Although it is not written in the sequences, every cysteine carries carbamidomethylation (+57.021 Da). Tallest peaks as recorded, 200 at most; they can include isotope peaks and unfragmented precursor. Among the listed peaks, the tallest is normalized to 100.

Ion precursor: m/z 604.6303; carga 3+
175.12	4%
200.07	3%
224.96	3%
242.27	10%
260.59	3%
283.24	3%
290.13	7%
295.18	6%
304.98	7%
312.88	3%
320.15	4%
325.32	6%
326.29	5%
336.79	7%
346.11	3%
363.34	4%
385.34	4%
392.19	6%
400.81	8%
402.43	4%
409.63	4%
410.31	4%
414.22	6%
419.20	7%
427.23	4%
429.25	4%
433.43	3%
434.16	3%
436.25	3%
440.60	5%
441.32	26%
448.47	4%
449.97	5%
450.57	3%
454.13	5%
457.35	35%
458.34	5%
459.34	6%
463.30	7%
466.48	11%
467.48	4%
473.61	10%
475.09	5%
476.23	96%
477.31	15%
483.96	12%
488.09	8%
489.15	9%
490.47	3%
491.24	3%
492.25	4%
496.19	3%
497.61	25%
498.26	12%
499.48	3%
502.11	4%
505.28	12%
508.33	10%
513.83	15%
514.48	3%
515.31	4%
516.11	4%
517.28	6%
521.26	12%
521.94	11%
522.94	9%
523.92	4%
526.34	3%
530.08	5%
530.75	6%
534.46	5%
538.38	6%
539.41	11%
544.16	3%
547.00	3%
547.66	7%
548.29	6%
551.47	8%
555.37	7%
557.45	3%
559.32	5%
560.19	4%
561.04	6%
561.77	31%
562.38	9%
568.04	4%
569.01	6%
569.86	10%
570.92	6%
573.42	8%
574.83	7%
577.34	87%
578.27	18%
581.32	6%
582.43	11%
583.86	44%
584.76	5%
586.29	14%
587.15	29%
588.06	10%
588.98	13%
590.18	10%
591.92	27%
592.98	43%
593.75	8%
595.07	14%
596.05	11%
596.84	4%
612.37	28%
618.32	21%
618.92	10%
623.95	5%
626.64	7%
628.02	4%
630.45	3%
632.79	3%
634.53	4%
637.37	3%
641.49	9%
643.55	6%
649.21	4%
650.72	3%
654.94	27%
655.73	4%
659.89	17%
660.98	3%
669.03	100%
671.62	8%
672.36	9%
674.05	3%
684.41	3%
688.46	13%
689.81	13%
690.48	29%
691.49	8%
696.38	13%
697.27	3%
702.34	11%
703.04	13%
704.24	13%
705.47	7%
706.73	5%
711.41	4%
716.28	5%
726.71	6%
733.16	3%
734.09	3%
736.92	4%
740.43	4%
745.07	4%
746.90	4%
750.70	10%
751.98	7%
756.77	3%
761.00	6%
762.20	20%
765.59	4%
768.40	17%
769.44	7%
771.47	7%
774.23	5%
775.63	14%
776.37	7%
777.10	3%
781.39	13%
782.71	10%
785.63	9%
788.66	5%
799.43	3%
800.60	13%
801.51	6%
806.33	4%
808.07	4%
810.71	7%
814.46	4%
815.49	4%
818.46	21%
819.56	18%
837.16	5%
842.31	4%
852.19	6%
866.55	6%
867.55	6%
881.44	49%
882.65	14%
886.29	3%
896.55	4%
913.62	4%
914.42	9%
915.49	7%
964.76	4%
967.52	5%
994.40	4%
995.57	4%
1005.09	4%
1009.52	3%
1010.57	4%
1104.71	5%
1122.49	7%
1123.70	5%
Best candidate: SHGDEEIILQLTGEDR (near certain, 99%)
Calculated monoisotopic mass: 1810.8697 Da
Precursor error: -0.4 ppm
Matched intensity: 33%
Bond coverage: 9 of 15
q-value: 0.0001
Protein match: p22 protein (Tb06.4M18.910, Q584R4)
Residues: 95-110
Stretches of unproven order: S1-I7
Annotated peaks:
669.03 b12 2+
476.23 y4
577.34 y5
881.44 b8
457.35 y8-H2O 2+
561.77 b10 2+
690.48 y6
441.32 b8 2+
818.46 y7
618.32 b11 2+
762.20 b14 2+
578.27 y5 13C
659.89 b12-H2O 2+
768.40 b7
477.31 y4 13C
688.46 b13-H2O 2+
466.48 y8 2+
672.36 y6-H2O
691.49 y6 13C
769.44 b7 13C
419.20 y3
175.12 y1

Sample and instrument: The origin of the sample is Trypanosoma brucei brucei TREU927. The sample: strain: TREU927; material: affinity-purified mitoribosomal small subunit assembly intermediate. The proteins underwent trypsin digestion. The experiment used LTQ Orbitrap Elite as its mass spectrometer. Fragment tolerance: 0.5 m/z.